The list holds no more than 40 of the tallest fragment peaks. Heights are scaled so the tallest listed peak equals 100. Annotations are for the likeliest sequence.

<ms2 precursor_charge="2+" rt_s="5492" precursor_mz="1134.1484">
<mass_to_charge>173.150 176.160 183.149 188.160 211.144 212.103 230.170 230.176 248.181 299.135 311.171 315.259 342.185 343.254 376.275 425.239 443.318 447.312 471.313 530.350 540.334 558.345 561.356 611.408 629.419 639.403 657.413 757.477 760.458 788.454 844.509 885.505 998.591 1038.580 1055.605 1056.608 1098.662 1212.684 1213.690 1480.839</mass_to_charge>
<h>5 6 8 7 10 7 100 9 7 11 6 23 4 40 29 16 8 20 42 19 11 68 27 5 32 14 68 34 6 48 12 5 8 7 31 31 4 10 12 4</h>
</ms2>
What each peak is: 183.149 -> int PL-CO, 211.144 -> int PL, 212.103 -> int PN, 230.170 -> intact tag, 299.135 -> int PNS, 311.171 -> int PVN, 315.259 -> a1+, 342.185 -> int MPL, 343.254 -> b1+, 376.275 -> y1+, 425.239 -> int PLVD, 443.318 -> a2+, 447.312 -> y2+, 471.313 -> b2+, 530.350 -> a3+, 540.334 -> b3-H2O+, 558.345 -> b3+, 561.356 -> y3+, 629.419 -> a4+, 639.403 -> b4-H2O+, 657.413 -> b4+, 757.477 -> y5+, 760.458 -> a5+, 788.454 -> b5+, 844.509 -> y6+, 885.505 -> b6+, 998.591 -> b7+, 1038.580 -> y8-NH3+, 1055.605 -> y8+, 1056.608 -> y8+ iso1, 1212.684 -> b9+, 1213.690 -> b9+ iso1
Peptide call: [TMT6plex]-LQSVMPLVDPNSPVNAK[TMT6plex]
Chance of being right: 0.99
Modified residues: a TMT 6/10/11-plex tag on the N-terminus and a TMT 6/10/11-plex tag on K17 | Molecular formula: C95[13C]8H173N23[15N]2O29S | Calculated mass: 2266.2761 Da | Precursor error: +2.7 ppm | Share of listed intensity explained: 94% | Bond coverage: 13 of 16 | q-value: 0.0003 | Protein's organism: Mus musculus | Neutral mass: 2266.282 Da | Order not fixed by the main ion series: V8-D9, P10-N11, P13-V14

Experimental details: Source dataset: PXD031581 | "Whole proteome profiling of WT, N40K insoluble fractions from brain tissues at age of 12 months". The sample was sourced from Mus musculus. The sample: run type: fraction series; material: hippocampus; time: 12 months of age; extract: RIPA-insoluble fraction (8 M urea, 2% SDS); tmt mix: wild type and N40K transgenic; fraction: 29. The peptides come from proteins digested with trypsin. Instrument and fragmentation method: Q Exactive HF, HCD.